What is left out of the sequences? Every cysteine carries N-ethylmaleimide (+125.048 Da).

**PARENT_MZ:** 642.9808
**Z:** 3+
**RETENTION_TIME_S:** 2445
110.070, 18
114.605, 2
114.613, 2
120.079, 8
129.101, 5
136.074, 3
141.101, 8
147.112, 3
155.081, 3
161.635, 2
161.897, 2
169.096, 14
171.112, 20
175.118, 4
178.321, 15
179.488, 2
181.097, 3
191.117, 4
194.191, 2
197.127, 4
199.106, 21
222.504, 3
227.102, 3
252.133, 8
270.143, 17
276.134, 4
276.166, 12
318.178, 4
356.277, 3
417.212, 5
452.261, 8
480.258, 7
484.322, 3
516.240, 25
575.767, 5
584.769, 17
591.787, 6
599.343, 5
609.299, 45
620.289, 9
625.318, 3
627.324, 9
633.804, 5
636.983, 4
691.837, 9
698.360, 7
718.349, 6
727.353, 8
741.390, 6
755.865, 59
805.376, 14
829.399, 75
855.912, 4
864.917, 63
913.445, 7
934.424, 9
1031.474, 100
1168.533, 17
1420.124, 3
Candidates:
  TPAFGATLHPESQANETR - confident, 99%
Calculated monoisotopic mass: 1925.9232 Da
Mass error: -1.3 ppm
Share of listed intensity explained: 83%
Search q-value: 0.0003
Neutral mass: 1925.921 Da
Matched peaks:
immonium H: 110.070
immonium F: 120.079
int. PA-CO: 141.101
int. PA: 169.096
a2: 171.112
y1: 175.118
b2-H2O: 181.097
b2: 199.106
int. PE: 227.102
b3-H2O: 252.133
b3: 270.143
int. AFG: 276.134
y2: 276.166
b4: 417.212
y9++: 516.240
y10-H2O++: 575.767
y10++: 584.769
y17+++: 609.299
parent-H2O+++: 636.983
y12++: 691.837
y6: 718.349
y13++: 727.353
b8-H2O: 741.390
y14++: 755.865
y7: 805.376
y15++: 829.399
y16-H2O++: 855.912
y16++: 864.917
y17++: 913.445
y8: 934.424
y9: 1031.474
y10: 1168.533

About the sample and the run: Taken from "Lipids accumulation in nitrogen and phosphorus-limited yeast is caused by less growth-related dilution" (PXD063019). The study covers Yarrowia lipolytica and Rhodotorula toruloides. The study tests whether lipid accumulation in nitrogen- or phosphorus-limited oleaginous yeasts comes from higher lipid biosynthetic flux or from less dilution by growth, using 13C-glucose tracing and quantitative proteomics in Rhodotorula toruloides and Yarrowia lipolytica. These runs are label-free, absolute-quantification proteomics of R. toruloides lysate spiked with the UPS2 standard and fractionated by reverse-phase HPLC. Sample details: strain: IFO0880; material: cells; method: label-free data-dependent acquisition, Orbitrap Fusion Lumos. The peptides result from digestion with trypsin. Fragmented by HCD.